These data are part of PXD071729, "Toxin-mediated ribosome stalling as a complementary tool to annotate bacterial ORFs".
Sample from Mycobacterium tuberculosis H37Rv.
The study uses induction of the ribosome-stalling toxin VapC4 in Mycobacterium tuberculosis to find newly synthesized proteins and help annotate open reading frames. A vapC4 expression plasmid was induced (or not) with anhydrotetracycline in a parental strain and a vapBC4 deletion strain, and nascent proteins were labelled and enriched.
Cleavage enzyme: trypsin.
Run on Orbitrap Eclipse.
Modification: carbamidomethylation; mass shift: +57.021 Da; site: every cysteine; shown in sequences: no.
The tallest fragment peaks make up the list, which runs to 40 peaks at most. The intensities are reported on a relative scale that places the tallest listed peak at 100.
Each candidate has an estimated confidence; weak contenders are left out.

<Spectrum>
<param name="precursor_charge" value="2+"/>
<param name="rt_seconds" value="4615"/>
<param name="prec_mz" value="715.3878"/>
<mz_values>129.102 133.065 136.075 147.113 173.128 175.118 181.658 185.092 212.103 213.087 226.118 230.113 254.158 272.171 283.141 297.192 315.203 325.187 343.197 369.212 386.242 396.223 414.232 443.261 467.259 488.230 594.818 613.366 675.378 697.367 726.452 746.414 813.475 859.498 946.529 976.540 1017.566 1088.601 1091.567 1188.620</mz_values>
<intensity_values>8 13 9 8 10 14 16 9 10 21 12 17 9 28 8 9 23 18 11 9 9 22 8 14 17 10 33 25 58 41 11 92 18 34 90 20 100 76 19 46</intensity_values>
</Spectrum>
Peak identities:
147.113,y1
315.203,y3
386.242,y4
443.261,y5
613.366,y7
726.452,y8
813.475,y9
976.540,y10
1091.567,y11
1188.620,y12
594.818,y12(2+)
129.102,y1-H2O
297.192,y3-H2O
369.212,y4-NH3
226.118,int GAP
325.187,int VGAP
136.075,imm(Y)
Candidates: {"GAIPDYSIAVGAPAK": "99%"}
Formula: C65H104N16O20
Calculated monoisotopic mass: 1428.7613 Da
Error: -0.2 ppm
Matched intensity: 29%
Bond coverage: 10 of 14
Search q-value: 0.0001
From protein: Probable acetyltransferase Rv3034c (Rv3034c, O53281)
Precursor neutral mass: 1428.761 Da
Probably mixed in: AGTLAASIAGQTLTR, 2+, precursor 715.90. Ions: y1 175.118, b3 230.113, b4 343.197, b5 414.232, y6 675.378, y7 746.414, y8 859.498, y9 946.529, y10 1017.566, y11 1088.601